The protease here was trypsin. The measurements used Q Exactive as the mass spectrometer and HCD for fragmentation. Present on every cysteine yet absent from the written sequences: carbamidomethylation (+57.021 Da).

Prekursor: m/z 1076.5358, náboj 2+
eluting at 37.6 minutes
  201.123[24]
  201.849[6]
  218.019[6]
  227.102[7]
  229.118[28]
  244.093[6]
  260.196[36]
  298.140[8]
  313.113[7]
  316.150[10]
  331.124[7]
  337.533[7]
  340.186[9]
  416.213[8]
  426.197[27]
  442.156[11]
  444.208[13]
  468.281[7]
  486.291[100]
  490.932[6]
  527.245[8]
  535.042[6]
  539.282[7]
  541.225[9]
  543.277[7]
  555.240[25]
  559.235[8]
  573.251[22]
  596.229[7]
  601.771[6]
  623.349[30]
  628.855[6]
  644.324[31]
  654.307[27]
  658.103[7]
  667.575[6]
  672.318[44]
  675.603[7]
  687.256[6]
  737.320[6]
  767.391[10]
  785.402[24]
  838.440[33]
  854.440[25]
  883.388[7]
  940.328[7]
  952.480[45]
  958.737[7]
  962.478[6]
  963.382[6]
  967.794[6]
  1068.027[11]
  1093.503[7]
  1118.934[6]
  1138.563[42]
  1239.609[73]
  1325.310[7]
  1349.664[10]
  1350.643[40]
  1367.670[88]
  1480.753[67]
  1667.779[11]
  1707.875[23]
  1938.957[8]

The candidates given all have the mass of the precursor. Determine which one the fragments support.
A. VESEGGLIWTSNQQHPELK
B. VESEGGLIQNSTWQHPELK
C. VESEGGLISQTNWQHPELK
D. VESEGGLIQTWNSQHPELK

Result: D, VESEGGLIQTWNSQHPELK. How many b and y ions does each candidate match? 13 for A, 14 for B, 13 for C and 17 for D.

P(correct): 0.99
What each peak is: a2 201.123, internal PE 227.102, b2 229.118, internal EGG 244.093, y2 260.196, b3-H2O 298.140, b3 316.150, internal SEGG 331.124, internal PEL 340.186, y4-H2O 468.281, y4 486.291, b6-H2O 541.225, b6 559.235, y5 623.349, a7 644.324, b7-H2O 654.307, b7 672.318, b8-H2O 767.391, b8 785.402, y7 838.440, y15 2+ 854.440, y8 952.480, y17 2+ 962.478, precursor-NH3 2+ 1068.027, y9 1138.563, y10 1239.609, y11-H2O 1349.664, y11-NH3 1350.643, y11 1367.670, y12 1480.753, y15 1707.875